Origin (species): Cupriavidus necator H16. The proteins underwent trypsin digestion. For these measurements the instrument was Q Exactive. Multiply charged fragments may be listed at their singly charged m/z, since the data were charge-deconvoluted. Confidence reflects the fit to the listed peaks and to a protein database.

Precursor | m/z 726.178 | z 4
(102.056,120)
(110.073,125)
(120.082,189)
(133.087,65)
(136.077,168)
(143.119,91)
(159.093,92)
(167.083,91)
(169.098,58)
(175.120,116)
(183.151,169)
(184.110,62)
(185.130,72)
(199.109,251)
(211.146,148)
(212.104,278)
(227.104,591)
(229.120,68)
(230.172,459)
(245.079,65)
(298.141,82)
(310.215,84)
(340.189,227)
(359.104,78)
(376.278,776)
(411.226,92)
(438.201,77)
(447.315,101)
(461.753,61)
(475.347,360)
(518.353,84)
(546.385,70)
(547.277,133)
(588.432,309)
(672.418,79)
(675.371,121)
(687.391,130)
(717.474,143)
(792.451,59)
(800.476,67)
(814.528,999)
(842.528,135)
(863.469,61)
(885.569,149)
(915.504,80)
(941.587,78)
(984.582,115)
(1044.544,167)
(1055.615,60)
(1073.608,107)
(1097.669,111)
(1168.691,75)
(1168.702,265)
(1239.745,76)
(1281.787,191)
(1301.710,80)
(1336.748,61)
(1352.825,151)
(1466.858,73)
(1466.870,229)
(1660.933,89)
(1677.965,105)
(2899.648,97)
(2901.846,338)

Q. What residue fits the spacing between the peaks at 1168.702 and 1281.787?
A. A gap of 113.085 fits leucine or isoleucine (L/I), residue mass 113.084.

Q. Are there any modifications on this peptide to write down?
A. Yes. Modification list: a TMT 6/10/11-plex tag on K4 and a TMT 6/10/11-plex tag on K23.

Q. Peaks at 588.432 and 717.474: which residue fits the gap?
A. Gap: 129.042 | Match: glutamate (E) | Residue mass: 129.043

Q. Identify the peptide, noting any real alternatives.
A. MADK(+229.16)PLVLALANPNPEIAPELVK(+229.16)
Estimated confidence: almost certain

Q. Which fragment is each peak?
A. y1 = 376.278, y2 = 475.347, y3 = 588.432, y4 = 717.474, y5 = 814.528, y6 = 885.569, b4 = 675.371, b7 = 984.582, b8 = 1097.669, b9 = 1168.702, b10 = 1281.787, b11 = 1352.825, b12 = 1466.858, b14 = 1677.965, b14-NH3 = 1660.933, int APE = 298.141, int PLV = 310.215, int PEI = 340.189, int PEIA = 411.226, int PNPE = 438.201, immonium E = 102.056, tag ion = 230.172

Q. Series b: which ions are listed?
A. b4, b7, b8, b9, b10, b11, b12 and b14.

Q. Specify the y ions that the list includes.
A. y1, y2, y3, y4, y5 and y6.

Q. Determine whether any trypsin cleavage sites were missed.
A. None present.

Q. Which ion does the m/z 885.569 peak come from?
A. mz=885.569; ion=y6; description=the last 6 residues (APELVK), charge 1+